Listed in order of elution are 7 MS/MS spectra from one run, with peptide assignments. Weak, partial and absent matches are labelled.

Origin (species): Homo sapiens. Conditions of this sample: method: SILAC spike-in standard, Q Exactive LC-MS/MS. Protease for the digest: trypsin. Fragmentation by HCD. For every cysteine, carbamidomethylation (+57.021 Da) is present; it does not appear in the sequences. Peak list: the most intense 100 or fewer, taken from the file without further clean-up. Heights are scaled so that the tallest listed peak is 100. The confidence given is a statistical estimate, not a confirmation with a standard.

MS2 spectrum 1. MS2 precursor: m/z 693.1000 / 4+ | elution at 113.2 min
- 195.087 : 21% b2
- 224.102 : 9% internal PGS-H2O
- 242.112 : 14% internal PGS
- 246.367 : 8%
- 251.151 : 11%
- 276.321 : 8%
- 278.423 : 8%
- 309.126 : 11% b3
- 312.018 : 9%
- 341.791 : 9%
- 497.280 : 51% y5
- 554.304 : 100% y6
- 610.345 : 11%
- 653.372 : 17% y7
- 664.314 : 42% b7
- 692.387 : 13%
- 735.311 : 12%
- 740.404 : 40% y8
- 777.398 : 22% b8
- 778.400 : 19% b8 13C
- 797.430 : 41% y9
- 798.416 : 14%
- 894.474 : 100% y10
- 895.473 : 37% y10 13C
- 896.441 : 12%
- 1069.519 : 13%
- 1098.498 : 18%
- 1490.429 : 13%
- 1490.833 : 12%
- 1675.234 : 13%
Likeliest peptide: GHNGLQGLPGIAGHHGDQGAPGSVGPAGPR at M+1 (0.90)
Cleavages seen: 10 of 29
Precursor neutral mass: 2768.371 Da (M+1 peak)
Stretches of unproven order: G1-H2, G4-G7, P9-A20, P26-R30

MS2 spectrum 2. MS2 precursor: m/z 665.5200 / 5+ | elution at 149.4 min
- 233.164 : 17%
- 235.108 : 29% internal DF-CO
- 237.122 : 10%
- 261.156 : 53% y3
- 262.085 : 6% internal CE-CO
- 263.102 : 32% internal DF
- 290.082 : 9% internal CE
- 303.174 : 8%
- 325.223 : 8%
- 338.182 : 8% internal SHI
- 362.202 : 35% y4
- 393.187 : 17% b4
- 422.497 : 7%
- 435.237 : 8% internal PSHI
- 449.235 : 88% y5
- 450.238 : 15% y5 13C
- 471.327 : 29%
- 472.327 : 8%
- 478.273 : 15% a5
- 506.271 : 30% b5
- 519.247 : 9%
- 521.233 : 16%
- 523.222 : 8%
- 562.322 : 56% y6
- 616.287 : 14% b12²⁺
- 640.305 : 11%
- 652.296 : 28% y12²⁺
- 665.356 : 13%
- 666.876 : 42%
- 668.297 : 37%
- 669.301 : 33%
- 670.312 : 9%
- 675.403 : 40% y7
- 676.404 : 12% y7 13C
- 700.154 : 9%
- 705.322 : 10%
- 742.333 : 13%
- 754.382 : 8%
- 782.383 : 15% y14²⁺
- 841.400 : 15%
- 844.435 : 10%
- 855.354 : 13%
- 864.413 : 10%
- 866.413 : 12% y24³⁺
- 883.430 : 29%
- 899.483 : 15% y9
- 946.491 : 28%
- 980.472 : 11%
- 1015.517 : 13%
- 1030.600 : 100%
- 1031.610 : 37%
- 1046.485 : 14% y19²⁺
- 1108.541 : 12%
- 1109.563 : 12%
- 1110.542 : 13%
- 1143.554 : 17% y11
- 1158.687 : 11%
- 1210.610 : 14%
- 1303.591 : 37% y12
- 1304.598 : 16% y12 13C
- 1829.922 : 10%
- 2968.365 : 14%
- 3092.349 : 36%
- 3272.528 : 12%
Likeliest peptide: APSHIYGGHSSHVTNVDFLCEDSHLISTGGK at M+1 (0.90)
Cleavages seen: 13 of 30
Precursor neutral mass: 3322.564 Da (M+1 peak)
Stretches of unproven order: A1-H4, Y6-G7, G8-H12, V13-D17, F18-L19, E21-D22, S23-H24, G29-K31

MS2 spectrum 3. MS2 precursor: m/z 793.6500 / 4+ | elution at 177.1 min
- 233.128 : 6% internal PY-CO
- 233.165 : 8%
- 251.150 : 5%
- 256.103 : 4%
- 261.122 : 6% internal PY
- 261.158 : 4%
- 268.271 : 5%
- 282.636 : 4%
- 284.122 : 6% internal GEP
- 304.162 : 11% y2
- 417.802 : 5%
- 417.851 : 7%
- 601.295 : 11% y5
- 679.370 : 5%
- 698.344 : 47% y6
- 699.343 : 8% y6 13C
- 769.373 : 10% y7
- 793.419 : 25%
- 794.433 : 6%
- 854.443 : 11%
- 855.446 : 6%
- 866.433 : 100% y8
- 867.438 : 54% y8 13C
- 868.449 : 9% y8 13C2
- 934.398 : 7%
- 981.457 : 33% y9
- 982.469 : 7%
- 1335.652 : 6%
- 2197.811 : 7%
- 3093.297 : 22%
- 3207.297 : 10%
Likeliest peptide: RLEWLQQHGGEPAAGPYLSVDPAPPAEER at M+1 (0.55)
Precursor neutral mass: 3170.571 Da (M+1 peak)

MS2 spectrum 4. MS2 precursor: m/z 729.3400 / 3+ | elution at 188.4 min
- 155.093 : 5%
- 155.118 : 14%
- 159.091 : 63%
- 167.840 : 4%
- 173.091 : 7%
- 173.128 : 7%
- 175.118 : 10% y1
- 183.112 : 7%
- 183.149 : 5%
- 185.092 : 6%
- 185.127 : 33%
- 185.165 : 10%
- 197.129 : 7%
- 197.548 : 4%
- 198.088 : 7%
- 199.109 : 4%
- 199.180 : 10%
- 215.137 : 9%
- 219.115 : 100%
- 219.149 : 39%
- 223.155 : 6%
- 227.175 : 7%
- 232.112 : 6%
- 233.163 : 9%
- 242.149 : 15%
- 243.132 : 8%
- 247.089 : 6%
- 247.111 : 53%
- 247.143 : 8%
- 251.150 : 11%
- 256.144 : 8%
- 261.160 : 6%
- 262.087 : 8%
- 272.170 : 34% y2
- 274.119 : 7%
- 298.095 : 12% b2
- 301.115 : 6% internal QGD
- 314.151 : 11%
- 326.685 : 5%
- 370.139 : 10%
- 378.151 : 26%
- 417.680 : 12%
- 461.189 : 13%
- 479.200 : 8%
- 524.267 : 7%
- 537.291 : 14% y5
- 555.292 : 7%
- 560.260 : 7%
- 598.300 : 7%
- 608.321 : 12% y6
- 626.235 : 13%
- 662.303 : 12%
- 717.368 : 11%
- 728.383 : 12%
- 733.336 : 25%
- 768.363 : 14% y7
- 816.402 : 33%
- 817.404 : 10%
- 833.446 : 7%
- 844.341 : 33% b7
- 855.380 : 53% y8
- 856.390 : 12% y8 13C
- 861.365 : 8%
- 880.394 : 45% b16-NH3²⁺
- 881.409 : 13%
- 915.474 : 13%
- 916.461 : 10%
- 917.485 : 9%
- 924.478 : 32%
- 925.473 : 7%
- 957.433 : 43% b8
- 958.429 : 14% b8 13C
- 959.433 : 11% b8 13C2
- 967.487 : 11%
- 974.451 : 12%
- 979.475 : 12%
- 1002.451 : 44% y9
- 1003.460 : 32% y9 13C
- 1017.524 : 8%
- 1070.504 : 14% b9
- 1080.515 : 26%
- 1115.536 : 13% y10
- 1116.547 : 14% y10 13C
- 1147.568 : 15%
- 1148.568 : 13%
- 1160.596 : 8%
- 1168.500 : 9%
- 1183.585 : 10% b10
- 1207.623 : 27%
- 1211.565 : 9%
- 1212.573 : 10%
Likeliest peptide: HCVFQGDLLLFSCAGAHPR at M+1 (0.90)
Cleavages seen: 11 of 18
Precursor neutral mass: 2184.998 Da (M+1 peak)
Stretches of unproven order: H1-C2, V3-D7, G15-H17

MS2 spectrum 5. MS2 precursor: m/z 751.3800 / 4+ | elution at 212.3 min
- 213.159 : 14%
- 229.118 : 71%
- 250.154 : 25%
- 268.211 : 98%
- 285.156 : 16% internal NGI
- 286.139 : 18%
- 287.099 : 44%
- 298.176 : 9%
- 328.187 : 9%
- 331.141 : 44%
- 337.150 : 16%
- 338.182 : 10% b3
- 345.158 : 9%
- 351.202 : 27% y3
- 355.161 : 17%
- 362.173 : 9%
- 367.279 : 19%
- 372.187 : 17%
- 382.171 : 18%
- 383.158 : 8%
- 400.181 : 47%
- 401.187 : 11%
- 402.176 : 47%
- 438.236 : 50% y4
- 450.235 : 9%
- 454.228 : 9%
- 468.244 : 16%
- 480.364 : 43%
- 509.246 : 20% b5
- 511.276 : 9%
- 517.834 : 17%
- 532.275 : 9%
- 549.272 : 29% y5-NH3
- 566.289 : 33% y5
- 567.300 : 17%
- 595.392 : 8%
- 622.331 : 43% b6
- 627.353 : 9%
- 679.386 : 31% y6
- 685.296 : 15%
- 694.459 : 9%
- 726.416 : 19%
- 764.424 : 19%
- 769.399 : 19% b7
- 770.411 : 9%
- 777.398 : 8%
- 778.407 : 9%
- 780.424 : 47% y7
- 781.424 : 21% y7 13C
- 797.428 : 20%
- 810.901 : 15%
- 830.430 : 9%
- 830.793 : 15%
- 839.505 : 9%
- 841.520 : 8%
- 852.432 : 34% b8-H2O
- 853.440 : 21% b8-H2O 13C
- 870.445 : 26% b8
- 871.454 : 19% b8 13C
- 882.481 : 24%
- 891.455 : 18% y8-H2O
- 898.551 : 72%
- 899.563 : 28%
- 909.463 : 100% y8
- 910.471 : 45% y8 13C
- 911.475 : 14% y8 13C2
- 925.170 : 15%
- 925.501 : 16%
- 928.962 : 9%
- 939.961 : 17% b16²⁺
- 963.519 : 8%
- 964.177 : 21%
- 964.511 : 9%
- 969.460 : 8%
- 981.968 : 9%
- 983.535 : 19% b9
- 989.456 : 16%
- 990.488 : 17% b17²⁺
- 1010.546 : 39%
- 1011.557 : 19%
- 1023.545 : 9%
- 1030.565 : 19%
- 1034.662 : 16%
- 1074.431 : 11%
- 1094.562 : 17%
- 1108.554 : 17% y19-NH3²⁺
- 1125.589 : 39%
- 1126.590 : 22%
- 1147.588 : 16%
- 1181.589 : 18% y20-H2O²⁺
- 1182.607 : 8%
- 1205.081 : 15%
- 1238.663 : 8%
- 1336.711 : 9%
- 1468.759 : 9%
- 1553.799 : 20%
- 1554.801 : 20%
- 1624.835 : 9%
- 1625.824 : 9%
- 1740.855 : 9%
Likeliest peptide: LSHNGIFTLYSYRDPNTIETLQSFGK at M+1 (0.85)
Cleavages seen: 14 of 25
Precursor neutral mass: 3001.491 Da (M+1 peak)
Stretches of unproven order: L1-H3, N4-G5, Y10-N16, F24-K26

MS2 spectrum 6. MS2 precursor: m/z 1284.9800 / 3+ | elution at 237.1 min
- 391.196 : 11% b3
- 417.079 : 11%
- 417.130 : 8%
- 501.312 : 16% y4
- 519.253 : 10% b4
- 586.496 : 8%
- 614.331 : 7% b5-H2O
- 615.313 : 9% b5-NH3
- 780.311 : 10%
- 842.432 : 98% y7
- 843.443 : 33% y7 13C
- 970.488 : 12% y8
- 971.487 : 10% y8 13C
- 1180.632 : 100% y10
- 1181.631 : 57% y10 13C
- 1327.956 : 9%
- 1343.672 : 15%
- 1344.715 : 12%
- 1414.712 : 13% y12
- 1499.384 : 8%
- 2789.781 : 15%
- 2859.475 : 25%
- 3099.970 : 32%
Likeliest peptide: QVYQIVKPLNPNFCFLQCTSAYPLQPEDVNLR at M+1 (0.80)
Precursor neutral mass: 3851.918 Da (M+1 peak)

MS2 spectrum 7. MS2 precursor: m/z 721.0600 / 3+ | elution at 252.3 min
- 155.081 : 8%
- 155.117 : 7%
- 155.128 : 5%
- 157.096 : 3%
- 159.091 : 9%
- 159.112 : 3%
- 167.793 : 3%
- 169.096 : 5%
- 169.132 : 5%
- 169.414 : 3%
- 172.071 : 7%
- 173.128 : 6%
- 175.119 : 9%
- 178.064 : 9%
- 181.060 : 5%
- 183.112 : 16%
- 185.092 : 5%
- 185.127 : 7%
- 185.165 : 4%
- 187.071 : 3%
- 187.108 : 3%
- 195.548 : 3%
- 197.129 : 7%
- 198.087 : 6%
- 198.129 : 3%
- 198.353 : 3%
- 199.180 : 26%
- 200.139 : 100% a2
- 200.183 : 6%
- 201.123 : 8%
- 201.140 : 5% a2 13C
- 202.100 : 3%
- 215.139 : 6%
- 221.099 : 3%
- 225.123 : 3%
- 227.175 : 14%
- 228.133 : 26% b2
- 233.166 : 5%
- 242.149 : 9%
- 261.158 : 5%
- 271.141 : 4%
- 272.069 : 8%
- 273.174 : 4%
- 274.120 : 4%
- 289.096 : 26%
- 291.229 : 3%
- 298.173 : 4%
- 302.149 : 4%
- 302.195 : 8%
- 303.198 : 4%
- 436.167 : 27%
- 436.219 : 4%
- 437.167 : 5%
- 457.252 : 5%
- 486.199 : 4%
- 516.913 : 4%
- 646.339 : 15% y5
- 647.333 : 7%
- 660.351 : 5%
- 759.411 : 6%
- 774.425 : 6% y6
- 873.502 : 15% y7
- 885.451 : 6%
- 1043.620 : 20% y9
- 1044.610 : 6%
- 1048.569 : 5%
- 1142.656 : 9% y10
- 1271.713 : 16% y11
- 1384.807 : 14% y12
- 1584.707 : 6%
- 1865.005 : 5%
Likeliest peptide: NICQFLLEVGIVKEEQLK at M+1 (0.65) or NICQ[Deamidated]FLLEVGIVKEEQLK (0.25)
Deamidation and a 13C precursor both add about 1 Da.
Precursor neutral mass: 2160.158 Da (M+1 peak)